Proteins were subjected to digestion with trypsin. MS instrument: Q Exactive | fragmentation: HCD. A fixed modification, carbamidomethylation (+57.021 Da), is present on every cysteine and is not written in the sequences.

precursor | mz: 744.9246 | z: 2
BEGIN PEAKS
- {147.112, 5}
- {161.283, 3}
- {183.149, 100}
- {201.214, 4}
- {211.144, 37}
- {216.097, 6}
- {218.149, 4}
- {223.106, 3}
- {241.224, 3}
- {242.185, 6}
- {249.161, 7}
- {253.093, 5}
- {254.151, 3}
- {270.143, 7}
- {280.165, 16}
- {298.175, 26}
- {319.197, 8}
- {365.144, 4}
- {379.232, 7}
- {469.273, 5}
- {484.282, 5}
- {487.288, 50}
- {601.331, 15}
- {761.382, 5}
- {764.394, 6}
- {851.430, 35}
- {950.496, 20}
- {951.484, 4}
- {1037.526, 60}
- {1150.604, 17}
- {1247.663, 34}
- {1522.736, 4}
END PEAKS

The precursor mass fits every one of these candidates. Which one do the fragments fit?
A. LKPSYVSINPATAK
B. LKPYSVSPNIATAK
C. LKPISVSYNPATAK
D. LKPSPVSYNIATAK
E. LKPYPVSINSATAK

Candidate C. b and y ion matches: 8 for A, 6 for B, 12 for C, 6 for D and 6 for E.

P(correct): 99%
Peaks accounted for:
  147.112 y1
  183.149 int. PI-CO
  211.144 int. PI
  218.149 y2
  242.185 b2
  270.143 int. PAT
  280.165 int. PIS-H2O
  298.175 int. PIS
  319.197 y3
  365.144 int. SYN
  469.273 y5-H2O
  487.288 y5
  601.331 y6
  764.394 y7
  851.430 y8
  950.496 y9
  1037.526 y10
  1150.604 y11
  1247.663 y12